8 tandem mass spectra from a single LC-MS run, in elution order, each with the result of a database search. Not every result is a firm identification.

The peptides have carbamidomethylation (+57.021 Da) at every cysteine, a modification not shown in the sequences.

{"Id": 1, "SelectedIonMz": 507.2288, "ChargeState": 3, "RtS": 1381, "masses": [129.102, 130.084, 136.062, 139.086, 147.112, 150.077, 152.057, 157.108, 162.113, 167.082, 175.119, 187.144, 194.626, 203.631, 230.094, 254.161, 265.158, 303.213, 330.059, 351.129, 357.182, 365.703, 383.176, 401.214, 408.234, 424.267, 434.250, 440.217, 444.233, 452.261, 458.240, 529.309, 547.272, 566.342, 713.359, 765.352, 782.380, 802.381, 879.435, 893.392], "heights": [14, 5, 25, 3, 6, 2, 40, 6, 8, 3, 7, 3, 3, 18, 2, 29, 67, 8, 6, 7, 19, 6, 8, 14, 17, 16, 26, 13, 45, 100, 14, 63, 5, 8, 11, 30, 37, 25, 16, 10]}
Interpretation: RPPTPCS[+79.9663]DPERK [99%]
What each peak is: {"y1-H2O": 129.102, "y1-NH3": 130.084, "y1": 147.112, "b2": 254.161, "y4 2+": 265.158, "y2": 303.213, "y6-H3PO4 2+": 357.182, "a4": 424.267, "b4-H2O": 434.250, "b4": 452.261, "y4": 529.309, "y6-H3PO4": 713.359, "b8-H3PO4": 893.392}

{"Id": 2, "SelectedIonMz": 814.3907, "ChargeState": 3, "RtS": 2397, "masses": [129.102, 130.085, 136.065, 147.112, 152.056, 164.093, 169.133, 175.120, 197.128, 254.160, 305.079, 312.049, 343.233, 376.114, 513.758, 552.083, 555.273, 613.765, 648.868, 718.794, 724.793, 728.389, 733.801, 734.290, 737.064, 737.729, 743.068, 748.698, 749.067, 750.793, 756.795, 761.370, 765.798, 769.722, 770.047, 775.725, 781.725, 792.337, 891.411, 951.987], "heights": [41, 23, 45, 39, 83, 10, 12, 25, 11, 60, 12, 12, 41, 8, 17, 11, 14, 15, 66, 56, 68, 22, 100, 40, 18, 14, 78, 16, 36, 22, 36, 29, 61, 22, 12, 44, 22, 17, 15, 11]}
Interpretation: RPTS[+79.9663]NGVVSS[+79.9663]PNSTSRPTLPVK [35%]; or RPT[+79.9663]SNGVVSS[+79.9663]PNSTSRPTLPVK [30%]; or RPTS[+79.9663]NGVVS[+79.9663]SPNSTSRPTLPVK [10%]; or RPT[+79.9663]SNGVVS[+79.9663]SPNSTSRPTLPVK [10%]; or anything else [15%]
What each peak is (best match): {"y1-H2O": 129.102, "y1-NH3": 130.085, "y1": 147.112, "b2": 254.160, "y3": 343.233, "y12 2+": 648.868, "precursor-H3PO4 3+": 781.725, "b7": 792.337, "b8": 891.411}

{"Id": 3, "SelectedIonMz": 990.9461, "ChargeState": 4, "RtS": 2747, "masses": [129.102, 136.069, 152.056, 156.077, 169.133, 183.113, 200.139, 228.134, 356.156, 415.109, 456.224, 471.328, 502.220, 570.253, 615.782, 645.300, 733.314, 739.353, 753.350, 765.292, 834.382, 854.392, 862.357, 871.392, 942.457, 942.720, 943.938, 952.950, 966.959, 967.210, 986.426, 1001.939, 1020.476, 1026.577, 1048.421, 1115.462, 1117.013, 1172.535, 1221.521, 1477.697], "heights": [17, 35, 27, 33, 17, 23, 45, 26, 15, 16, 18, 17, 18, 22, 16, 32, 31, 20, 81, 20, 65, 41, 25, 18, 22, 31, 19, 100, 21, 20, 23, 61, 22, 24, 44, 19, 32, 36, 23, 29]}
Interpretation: QVPVM[+15.9949]QGTGMQGASIQGGSQPGGFS[+79.9663]PGQNQVTPQDHEK [40%]; or QVPVMQGTGM[+15.9949]QGASIQGGSQPGGFS[+79.9663]PGQNQVTPQDHEK [20%]; or anything else [40%]
What each peak is (best match): {"y1-H2O": 129.102, "a2": 200.139, "b2": 228.134, "y13 2+": 739.353, "y6": 753.350, "y7": 854.392, "y18-H3PO4 2+": 952.950, "y18 2+": 1001.939, "y23-H2O 2+": 1221.521, "y13": 1477.697}

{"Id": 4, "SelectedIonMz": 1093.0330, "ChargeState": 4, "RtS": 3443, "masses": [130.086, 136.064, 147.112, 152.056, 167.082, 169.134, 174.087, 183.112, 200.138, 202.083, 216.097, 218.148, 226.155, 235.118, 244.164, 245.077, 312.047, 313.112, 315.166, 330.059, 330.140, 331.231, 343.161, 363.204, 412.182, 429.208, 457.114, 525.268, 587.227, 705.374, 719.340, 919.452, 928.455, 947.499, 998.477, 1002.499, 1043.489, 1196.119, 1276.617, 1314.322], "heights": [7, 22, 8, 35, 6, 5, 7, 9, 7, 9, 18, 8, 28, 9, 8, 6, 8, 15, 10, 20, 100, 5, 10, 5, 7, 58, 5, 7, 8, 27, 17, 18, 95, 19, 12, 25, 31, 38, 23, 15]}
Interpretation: NSQVLDEDNILNETPKS[+79.9663]PVINLPHETTGASQLEGSTEIAK [50%]; or NSQVLDEDNILNET[+79.9663]PKSPVINLPHETTGASQLEGSTEIAK [25%]; or NSQVLDEDNILNETPKSPVINLPHETTGAS[+79.9663]QLEGSTEIAK [5%]; or anything else [20%]
What each peak is (best match): {"y1-NH3": 130.086, "y1": 147.112, "a2": 174.087, "y2-H2O": 200.138, "b2": 202.083, "int SQ": 216.097, "y2": 218.148, "int PK": 226.155, "int PH": 235.118, "int DE": 245.077, "b3-NH3": 313.112, "int SQV": 315.166, "b3": 330.140, "y3": 331.231, "int DNI": 343.161, "b4-NH3": 412.182, "b4": 429.208, "b5-NH3": 525.268, "y7": 705.374, "y18-H2O 2+": 919.452, "y18 2+": 928.455, "y9": 947.499, "y29 3+": 1043.489, "y35 3+": 1276.617, "y36 3+": 1314.322}

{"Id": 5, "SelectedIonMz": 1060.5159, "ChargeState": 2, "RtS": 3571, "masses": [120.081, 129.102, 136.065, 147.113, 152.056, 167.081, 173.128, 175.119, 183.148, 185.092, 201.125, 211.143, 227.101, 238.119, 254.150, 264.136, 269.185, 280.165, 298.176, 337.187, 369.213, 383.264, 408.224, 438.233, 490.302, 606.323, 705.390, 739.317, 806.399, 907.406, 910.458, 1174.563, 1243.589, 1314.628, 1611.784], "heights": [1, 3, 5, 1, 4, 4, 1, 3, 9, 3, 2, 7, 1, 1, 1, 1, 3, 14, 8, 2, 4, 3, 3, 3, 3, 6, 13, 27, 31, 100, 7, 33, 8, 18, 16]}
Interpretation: VTPLPSLAS[+79.9663]PAVPAPGYCSR [90%]
What each peak is: {"int PS-H2O": 167.081, "a2": 173.128, "y1": 175.119, "int PL-CO": 183.148, "int PS": 185.092, "b2": 201.125, "int PL": 211.143, "b3-H2O": 280.165, "b3": 298.176, "int PSLA": 369.213, "b5-H2O": 490.302, "y6": 739.317, "y16-H3PO4 2+": 806.399, "y8": 907.406, "y11": 1174.563, "y12-H3PO4": 1243.589, "y13-H3PO4": 1314.628, "y16-H3PO4": 1611.784}

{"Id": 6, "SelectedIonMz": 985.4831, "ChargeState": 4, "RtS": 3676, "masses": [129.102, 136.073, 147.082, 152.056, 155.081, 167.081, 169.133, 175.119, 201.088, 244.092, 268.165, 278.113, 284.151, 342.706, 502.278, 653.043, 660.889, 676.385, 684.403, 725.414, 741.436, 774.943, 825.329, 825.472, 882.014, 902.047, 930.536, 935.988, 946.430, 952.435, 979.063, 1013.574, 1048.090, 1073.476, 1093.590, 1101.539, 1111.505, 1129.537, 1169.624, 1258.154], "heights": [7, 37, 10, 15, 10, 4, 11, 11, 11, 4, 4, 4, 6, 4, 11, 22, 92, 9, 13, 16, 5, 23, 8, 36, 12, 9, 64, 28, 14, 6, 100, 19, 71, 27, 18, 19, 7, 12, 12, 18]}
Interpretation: GPLSQNGSFGPSPVSGGECS[+79.9663]PPLTVEPPVRPLSATLNR [90%]
What each peak is: {"b2": 155.081, "y1": 175.119, "int GGE": 244.092, "b3": 268.165, "y18 3+": 653.043, "y12 2+": 660.889, "y13 2+": 725.414, "y14 2+": 774.943, "y15 2+": 825.472, "y16 2+": 882.014, "y17 2+": 930.536, "y18 2+": 979.063, "y19-H3PO4 2+": 1013.574, "y20-H3PO4 2+": 1093.590, "b12-H2O": 1111.505, "b12": 1129.537}

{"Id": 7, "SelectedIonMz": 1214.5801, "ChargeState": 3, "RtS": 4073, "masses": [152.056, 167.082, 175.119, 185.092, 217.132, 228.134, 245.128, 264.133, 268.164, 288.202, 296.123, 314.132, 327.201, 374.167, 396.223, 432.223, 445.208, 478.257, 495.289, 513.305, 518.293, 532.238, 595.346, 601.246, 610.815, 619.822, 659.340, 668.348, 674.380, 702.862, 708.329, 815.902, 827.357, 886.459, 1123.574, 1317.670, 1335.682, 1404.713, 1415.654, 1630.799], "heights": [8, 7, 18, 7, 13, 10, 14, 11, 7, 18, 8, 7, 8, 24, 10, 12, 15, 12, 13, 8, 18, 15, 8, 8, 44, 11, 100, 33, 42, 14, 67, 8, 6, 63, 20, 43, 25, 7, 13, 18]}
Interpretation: QVVSVVQDEEVGLPFEASPESPPPAS[+79.9663]PDGVTEIR [90%]
What each peak is: {"int SP-H2O": 167.082, "y1": 175.119, "int SP": 185.092, "int PF-CO": 217.132, "b2": 228.134, "int PF": 245.128, "int GLP": 268.164, "y2": 288.202, "int SPE-H2O": 296.123, "int SPE": 314.132, "b3": 327.201, "int PFE": 374.167, "b4-H2O": 396.223, "int PFEA": 445.208, "b5-H2O": 495.289, "b5": 513.305, "y4": 518.293, "int PFEAS": 532.238, "b6-NH3": 595.346, "y12-H3PO4 2+": 610.815, "y13-H3PO4 2+": 659.340, "y6": 674.380, "y14-H3PO4 2+": 702.862, "y13 2+": 708.329, "y16-H3PO4 2+": 815.902, "y8": 886.459, "y11-H3PO4": 1123.574, "y13-H3PO4": 1317.670, "y14-H3PO4": 1404.713, "y13": 1415.654, "y16-H3PO4": 1630.799}

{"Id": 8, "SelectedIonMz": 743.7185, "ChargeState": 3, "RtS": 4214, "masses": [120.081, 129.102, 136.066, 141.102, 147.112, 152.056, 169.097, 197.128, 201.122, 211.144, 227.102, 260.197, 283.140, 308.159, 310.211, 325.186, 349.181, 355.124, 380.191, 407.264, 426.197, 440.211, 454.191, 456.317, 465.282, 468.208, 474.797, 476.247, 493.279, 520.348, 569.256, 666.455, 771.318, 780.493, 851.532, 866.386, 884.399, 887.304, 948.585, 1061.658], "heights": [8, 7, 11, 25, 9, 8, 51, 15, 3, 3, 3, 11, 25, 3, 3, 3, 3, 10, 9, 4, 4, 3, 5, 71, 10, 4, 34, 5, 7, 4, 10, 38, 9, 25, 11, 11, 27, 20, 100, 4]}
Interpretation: TSSTDLS[+79.9663]DIPALPANPIPVIK [25%]; or TS[+79.9663]STDLSDIPALPANPIPVIK [20%]; or TSS[+79.9663]TDLSDIPALPANPIPVIK [20%]; or TSST[+79.9663]DLSDIPALPANPIPVIK [15%]; or anything else [20%]
What each peak is (best match): {"y1-H2O": 129.102, "int PA-CO": 141.102, "y1": 147.112, "int PA": 169.097, "int PV": 197.128, "int IP": 211.144, "y2": 260.197, "int PAN": 283.140, "int IPV": 310.211, "int NPI": 325.186, "int PANP": 380.191, "int PIPV": 407.264, "y4": 456.317, "y9 2+": 474.797, "int PANPI": 493.279, "int PIPVI": 520.348, "y6": 666.455, "y7": 780.493, "y8": 851.532, "b8": 887.304, "y9": 948.585}

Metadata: The sample was sourced from Homo sapiens. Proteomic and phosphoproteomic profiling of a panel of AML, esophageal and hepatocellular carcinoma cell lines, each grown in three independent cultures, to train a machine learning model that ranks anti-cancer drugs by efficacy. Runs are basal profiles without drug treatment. Recorded for this sample: material: cancer cell line. The proteins underwent trypsin digestion. Measured on Q Exactive Plus.